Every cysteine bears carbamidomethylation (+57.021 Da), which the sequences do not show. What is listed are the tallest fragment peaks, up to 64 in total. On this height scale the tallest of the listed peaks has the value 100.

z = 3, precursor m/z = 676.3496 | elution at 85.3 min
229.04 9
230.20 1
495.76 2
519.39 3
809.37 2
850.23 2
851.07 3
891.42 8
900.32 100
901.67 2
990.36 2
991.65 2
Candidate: DLQKEFGATPEKPEEVPL (possible, 60%); else none of these (possible, 40%)
Observed mass: 2026.027 Da
Explained peaks: 229.04 y2 or b2, 519.39 y9 2+, 900.32 y16 2+ or b16 2+, 990.36 b9

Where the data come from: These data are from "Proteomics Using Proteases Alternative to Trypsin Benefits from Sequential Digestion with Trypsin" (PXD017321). organism=Schizosaccharomyces pombe OY26. Sample details: strain: oy26; material: whole cell lysate; extract: in-gel digest with AspN. Digestion was done with Asp-N. Run on LTQ Orbitrap Elite, fragmented with CID. MS2 resolution: low (0.5 m/z tolerance).